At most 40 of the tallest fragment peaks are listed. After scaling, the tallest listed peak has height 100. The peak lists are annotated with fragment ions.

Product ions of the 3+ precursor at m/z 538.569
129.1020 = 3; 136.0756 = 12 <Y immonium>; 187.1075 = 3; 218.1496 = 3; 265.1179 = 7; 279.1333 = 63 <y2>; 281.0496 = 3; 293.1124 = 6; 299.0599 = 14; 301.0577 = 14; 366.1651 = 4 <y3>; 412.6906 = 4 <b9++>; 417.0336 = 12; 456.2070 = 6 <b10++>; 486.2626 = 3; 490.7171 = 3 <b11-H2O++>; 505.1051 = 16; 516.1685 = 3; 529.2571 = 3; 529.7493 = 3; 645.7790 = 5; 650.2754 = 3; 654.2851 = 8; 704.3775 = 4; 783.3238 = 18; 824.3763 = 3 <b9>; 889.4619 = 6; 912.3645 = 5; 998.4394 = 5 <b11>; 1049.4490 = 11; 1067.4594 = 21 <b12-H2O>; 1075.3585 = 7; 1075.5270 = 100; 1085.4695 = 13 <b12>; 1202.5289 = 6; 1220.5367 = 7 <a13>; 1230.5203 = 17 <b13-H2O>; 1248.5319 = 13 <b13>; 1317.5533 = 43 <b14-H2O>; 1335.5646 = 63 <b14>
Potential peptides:
1) GRHGSGSGQSSSYSPY, 90%
Mods: none
Elemental formula: C66H96N22O26
Cleavages seen: 6 of 15
Protein match: Hornerin (HRNR, Q86YZ3)
Species: Homo sapiens
Measured neutral mass: 1612.685 Da
Termini: one end was not made by the enzyme

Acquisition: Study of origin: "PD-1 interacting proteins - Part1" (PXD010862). The biological source of the sample is Mus musculus. Experimental condition: material: CD4+ effector T cells; extract: Strep-Tactin affinity purification of PD-1 complexes. Peptides were generated by digestion with trypsin. The peptides were measured on Orbitrap Fusion Lumos. The peak lists were processed by MaxQuant, which moves fragments of known charge to their 1+ m/z.